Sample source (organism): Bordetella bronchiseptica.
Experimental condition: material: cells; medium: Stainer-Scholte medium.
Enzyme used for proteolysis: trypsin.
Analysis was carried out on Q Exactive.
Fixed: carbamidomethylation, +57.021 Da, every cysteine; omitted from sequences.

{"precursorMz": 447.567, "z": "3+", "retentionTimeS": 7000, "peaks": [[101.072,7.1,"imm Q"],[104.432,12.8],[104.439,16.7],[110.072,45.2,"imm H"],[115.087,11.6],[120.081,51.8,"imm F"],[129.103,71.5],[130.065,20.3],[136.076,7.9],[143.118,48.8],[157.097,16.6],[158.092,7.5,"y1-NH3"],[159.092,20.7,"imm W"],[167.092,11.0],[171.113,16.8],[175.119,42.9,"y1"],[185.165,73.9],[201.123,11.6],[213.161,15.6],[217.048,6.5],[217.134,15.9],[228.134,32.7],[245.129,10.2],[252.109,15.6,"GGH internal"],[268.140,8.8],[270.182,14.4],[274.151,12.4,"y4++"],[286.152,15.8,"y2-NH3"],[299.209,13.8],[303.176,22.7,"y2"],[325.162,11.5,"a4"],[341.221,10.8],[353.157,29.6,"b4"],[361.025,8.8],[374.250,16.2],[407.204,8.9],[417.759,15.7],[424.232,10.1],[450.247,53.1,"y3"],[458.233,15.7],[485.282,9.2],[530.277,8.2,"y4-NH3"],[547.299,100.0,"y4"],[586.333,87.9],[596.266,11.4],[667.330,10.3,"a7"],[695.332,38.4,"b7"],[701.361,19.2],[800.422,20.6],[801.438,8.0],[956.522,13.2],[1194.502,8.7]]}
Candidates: {"TGGHVWGVPFQR": "high"}
Mods: none
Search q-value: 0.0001
Protein match: ABC transporter, solute-binding protein (L490_4764, A0ABR4RG92)
Residues: 135-146
Species: Bordetella bronchiseptica
Measured neutral mass: 1339.679 Da